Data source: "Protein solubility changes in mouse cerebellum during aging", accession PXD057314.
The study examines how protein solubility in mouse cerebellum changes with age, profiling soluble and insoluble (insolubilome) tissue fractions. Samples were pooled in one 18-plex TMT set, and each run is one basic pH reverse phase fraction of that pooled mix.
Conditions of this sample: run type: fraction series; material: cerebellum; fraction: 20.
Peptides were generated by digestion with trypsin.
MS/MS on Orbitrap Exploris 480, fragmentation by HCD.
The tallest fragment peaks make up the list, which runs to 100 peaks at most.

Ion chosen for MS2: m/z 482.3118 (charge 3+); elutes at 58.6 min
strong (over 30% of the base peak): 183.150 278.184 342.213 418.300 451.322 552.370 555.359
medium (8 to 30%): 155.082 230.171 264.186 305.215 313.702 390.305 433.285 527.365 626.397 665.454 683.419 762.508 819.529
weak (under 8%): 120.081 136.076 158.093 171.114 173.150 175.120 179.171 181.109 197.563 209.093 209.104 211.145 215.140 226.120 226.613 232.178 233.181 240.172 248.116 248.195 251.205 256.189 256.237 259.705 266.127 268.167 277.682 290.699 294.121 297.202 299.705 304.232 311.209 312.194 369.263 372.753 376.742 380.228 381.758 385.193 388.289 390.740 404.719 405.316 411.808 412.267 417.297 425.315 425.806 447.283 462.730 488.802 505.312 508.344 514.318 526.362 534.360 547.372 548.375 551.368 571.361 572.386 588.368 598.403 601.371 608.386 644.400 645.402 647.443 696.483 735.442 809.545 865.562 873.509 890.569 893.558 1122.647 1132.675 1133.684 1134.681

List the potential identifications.
[+304.2071]-IHAGPITK[+304.2071]
Probability correct: 99%
Also possible: none close

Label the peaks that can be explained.
155.082 internal GP | 181.109 internal HA-CO | 183.150 internal PI-CO | 209.104 internal HA | 211.145 internal PI | 215.140 internal IT | 226.120 internal AGP | 266.127 internal HAG | 268.167 internal GPI | 278.184 b2++ | 305.215 whole tag | 312.194 internal PIT | 313.702 b3++ | 342.213 b4++ | 372.753 y4-H2O++ | 381.758 y4++ | 390.305 a1 | 390.740 b5++ | 418.300 b1 | 447.283 b6++ | 451.322 y1 | 488.802 b7-H2O++ | 505.312 y7-H2O++ | 514.318 y7++ | 527.365 a2 | 534.360 y2-H2O | 552.370 y2 | 555.359 b2 | 598.403 a3 | 608.386 b3-H2O | 626.397 b3 | 647.443 y3-H2O | 665.454 y3 | 683.419 b4 | 762.508 y4 | 819.529 y5 | 865.562 a6 | 890.569 y6 | 893.558 b6

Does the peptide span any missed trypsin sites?
No site was missed.

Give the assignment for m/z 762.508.
That's y4 at m/z 762.508, in other words the last 4 residues (PITK), charge 1+.